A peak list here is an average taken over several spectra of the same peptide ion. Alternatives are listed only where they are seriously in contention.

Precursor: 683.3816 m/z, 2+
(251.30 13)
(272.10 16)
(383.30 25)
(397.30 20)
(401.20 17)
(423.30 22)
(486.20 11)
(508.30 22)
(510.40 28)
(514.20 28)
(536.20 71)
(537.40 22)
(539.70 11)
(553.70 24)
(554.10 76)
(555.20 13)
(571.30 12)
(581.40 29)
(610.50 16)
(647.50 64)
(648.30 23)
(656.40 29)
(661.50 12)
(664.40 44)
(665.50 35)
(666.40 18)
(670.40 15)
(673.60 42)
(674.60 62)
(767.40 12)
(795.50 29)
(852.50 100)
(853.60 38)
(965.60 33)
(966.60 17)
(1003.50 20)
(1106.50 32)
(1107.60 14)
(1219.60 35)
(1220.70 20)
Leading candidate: C(pyrocam)KELGITALHIK
Conf.: almost certain
Not ruled out: none
PTMs: cyclised carbamidomethylation on C1; Monoisotopic mass: 1364.7486 Da; Intensity explained: 55%; Backbone bonds with an ion: 9 of 11; Organism: Rattus norvegicus; Stretches of unproven order: C1-K2, I6-T7
Fragment annotation: 272.10: b2, 397.30: y3, 401.20: b3, 486.20: a4, 510.40: y4, 514.20: b4, 554.10: b10(2+) or b5-17, 571.30: b5, 581.40: y5, 610.50: b11(2+), 674.60: parent-18(2+), 767.40: b7-18, 795.50: y7, 852.50: y8, 853.60: y8 isotope, 965.60: y9, 966.60: y9 isotope, 1106.50: b10, 1107.60: b10 isotope, 1219.60: b11, 1220.70: b11 isotope

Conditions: Sample: Rattus norvegicus. MS2 fragmentation method: CID. Fragment m/z values are accurate only to about 0.5.